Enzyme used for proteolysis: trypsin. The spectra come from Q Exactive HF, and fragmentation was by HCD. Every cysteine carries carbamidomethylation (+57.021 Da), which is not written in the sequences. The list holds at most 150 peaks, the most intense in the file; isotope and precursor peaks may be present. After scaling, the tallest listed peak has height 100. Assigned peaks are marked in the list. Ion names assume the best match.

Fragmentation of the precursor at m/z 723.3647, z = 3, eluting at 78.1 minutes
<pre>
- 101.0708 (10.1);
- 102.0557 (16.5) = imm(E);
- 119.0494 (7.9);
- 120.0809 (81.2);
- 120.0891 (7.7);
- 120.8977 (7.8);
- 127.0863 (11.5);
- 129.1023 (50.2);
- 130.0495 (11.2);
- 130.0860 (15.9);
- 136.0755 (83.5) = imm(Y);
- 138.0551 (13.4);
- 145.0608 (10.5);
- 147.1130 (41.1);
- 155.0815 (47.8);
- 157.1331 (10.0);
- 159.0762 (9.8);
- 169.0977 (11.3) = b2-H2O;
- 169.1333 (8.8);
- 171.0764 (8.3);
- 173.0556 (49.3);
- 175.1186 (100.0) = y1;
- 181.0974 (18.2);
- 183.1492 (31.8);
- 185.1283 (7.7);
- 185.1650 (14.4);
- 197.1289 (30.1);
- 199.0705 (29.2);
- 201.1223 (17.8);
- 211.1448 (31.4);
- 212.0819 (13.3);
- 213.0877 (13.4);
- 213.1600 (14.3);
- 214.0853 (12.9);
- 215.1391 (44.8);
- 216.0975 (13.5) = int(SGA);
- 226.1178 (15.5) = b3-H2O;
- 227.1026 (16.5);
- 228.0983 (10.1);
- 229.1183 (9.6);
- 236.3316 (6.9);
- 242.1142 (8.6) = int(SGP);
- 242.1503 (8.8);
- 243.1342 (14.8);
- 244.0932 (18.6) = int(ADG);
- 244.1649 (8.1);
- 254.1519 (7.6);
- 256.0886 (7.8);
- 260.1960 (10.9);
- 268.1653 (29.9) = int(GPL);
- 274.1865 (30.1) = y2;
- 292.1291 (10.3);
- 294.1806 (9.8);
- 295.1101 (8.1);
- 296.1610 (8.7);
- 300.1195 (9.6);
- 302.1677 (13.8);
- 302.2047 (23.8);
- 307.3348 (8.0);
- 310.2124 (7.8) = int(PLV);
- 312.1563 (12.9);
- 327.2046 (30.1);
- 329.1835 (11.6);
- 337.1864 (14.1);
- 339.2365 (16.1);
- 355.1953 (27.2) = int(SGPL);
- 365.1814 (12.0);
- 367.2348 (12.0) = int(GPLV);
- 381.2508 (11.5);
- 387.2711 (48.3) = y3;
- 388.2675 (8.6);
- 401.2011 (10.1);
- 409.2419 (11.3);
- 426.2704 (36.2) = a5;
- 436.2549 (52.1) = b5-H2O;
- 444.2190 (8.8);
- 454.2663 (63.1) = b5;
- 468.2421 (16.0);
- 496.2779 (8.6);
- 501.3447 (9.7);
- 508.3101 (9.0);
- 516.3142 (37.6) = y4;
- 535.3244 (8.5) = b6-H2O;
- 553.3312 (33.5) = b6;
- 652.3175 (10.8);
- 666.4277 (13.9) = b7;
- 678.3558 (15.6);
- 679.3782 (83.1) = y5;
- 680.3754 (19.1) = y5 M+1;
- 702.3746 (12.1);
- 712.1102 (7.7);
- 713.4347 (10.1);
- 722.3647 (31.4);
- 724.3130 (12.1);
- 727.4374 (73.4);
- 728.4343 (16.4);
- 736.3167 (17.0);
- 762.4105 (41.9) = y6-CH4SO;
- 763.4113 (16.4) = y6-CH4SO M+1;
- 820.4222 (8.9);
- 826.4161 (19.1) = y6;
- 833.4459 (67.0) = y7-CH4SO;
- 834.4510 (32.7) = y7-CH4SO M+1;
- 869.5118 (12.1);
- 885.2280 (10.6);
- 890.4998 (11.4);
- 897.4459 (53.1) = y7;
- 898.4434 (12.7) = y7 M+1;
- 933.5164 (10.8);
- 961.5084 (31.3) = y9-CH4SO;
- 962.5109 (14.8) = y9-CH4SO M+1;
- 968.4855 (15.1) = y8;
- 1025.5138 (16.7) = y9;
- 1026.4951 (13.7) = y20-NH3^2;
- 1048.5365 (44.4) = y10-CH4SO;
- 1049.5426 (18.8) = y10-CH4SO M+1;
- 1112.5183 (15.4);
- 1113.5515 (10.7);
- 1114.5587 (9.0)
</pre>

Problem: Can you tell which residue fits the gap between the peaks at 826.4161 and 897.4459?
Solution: Difference 71.0298, in line with alanine (A) (residue mass 71.0371).

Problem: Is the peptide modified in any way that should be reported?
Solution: Yes (oxidation on M11 and oxidation on M16).

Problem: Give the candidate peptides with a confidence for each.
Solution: VSGPLVIADGM[Oxidation]SGAAM[Oxidation]YELVR
Chance of being right: 99%

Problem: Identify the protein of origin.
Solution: ATPase F1/V1/A1 complex alpha/beta subunit N-terminal domain-containing protein (PTTT1_LOCUS9687, A0A8J9X437), residues 18 to 38.